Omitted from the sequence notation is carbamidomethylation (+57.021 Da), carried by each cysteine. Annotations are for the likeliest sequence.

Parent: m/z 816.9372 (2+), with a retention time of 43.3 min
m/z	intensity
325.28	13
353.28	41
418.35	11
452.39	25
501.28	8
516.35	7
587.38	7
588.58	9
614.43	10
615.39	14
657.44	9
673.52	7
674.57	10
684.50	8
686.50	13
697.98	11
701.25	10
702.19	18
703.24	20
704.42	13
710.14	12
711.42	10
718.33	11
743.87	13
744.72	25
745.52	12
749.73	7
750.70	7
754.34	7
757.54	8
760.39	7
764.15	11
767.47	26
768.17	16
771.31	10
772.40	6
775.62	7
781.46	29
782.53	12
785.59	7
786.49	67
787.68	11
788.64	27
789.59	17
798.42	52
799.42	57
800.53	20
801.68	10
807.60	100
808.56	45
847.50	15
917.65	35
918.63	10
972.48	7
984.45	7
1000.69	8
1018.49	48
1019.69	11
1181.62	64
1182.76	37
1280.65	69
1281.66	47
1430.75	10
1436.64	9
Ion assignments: y8+ at 786.49 | y9+ at 917.65 | y10+ at 1018.49 | y11+ at 1181.62 | y12+ at 1280.65 | y15++ at 767.47 | b4+ at 353.28 | b5+ at 452.39 | b6+ at 615.39 | b8+ at 847.50 | a4+ at 325.28 | a6+ at 587.38 | parent-H2O++ at 807.60 | y8+ isotope at 787.68 | y9+ isotope at 918.63 | y11+ isotope at 1182.76 | y12+ isotope at 1281.66
Call: VPGVVYTMPEVASVGK
Reliability: 90%
Alternatives: nothing close
Calculated monoisotopic mass: 1631.8593 Da
Mass error: +0.3 ppm
Intensity explained: 49%
Cleavages seen: 6 of 15

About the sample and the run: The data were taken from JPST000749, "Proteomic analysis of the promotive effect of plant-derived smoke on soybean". The sample: organism: Glycine max (soybean). Cleavage enzyme: trypsin. The instrument used was LTQ Orbitrap. Fragment m/z values are accurate only to about 0.5.